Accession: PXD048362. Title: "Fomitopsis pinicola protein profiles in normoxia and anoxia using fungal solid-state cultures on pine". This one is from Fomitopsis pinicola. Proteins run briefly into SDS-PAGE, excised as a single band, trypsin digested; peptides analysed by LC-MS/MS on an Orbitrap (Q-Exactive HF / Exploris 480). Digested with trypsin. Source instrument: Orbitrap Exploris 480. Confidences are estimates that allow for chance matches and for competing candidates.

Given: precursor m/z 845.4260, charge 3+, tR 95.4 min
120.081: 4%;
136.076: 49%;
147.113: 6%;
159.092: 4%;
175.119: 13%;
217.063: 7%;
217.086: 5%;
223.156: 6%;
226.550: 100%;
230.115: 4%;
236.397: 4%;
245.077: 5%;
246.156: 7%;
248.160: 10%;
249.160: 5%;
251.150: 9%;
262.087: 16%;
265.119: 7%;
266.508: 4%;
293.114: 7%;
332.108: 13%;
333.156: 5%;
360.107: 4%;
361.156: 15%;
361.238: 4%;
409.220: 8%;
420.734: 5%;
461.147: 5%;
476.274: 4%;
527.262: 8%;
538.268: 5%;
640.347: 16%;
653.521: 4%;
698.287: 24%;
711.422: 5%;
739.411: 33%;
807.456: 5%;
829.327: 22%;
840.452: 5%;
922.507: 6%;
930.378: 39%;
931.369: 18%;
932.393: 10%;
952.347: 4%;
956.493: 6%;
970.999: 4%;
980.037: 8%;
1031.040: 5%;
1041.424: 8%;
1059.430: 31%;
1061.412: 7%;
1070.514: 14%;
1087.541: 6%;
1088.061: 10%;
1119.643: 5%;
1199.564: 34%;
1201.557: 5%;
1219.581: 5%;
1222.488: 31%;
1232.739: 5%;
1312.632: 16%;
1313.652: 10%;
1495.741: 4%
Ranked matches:
1. M[Oxidation]NVDTDTQFAYLAGIRDFVLTK | 90%
Elemental formula: C113H176N28O36S; Calculated monoisotopic mass: 2533.2523 Da; Mass error: +1.5 ppm; Intensity explained: 18%; Observed mass: 2533.256 Da
Peak annotations: {"147.113": "y1", "248.160": "y2", "361.238": "y3", "1119.643": "y10", "1232.739": "y11", "807.456": "y14(2+)", "1087.541": "y19(2+)", "262.087": "b2", "361.156": "b3", "970.999": "y17-NH3(2+)", "333.156": "a3", "120.081": "Imm-F", "136.076": "Imm-Y"}
Further peaks fit a co-eluting peptide: HIFELVTDDELYETMC[Carbamidomethyl]EYAR, 3+, precursor 845.38. Ions: y1 175.119, y2 246.156, b2 251.150, y3 409.220, b4 527.262, b5 640.347, y5 698.287, b6 739.411, y6 829.327, y7 930.378, b9 1070.514, b10 1199.564, y9 1222.488